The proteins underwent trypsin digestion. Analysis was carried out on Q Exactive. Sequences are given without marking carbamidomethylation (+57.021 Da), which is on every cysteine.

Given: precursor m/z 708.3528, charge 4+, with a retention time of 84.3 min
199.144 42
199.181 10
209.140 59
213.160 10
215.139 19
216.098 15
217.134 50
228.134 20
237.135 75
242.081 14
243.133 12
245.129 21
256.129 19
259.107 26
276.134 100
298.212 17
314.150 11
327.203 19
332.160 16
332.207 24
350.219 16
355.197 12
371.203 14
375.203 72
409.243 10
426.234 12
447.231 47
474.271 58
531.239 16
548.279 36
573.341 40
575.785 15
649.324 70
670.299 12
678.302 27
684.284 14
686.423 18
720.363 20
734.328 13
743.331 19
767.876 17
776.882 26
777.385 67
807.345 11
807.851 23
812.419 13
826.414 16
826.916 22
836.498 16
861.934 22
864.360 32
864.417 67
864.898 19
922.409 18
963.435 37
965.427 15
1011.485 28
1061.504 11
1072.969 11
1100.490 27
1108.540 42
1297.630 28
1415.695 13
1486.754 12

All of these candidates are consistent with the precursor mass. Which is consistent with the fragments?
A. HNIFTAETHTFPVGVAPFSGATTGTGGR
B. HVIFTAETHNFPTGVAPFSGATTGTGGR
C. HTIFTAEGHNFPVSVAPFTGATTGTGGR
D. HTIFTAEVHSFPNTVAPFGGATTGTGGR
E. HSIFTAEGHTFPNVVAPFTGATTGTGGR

Answer: B

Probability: 99%
Peak assignments: 237.135 (b2), 649.324 (y7), 864.417 (y10), 777.385 (y9), 209.140 (a2), 447.231 (y5), 1108.540 (y12), 548.279 (y6), 1297.630 (b11), 1011.485 (y11), 776.882 (b14^2), 332.207 (b3-18), 826.916 (b15^2+i), 861.934 (b16^2), 720.363 (y8), 228.134 (internal GVA), 256.129 (internal PTG), 767.876 (b14-18^2), 826.414 (b15^2), 350.219 (b3), 332.160 (internal PFS), 216.098 (internal SGA), 575.785 (b10^2), 1415.695 (precursor^2), 426.234 (internal PTGVA), 355.197 (internal PTGV), 314.150 (internal PFS-18)